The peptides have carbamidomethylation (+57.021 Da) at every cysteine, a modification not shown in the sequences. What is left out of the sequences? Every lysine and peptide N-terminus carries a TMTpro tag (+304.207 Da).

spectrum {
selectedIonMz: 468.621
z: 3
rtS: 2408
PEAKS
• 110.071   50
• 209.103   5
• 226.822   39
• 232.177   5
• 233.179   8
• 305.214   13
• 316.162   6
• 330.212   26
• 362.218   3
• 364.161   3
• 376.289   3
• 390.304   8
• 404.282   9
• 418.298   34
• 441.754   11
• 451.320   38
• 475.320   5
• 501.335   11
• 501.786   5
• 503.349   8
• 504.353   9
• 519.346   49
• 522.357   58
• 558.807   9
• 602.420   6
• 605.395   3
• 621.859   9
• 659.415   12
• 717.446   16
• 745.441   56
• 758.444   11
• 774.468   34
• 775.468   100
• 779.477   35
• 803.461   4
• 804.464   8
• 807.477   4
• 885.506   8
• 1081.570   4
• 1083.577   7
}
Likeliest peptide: ITPEHAK
Confidence: almost certain, 99%
Modified residues: only the fixed ones
Elemental formula: C51[13C]14H108N12[15N]4O17
Share of listed intensity explained: 54%
Cleavages seen: 5 of 6
Observed mass: 1402.841 Da
Order not fixed by the main ion series: P3-E4
Ions assigned: y2 (522.357) | b4 (745.441) | immonium H (110.071) | b2 (519.346) | y1 (451.320) | b1 (418.298) | y3++ (330.212) | a4 (717.446) | cleaved tag (305.214) | y3 (659.415) | b5++ (441.754) | b2-H2O (501.335) | y5 (885.506) | a1 (390.304) | int(HA) (209.103) | int(PEH) (364.161)

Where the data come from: Digestion: trypsin. The peptides were measured on Orbitrap Fusion Lumos.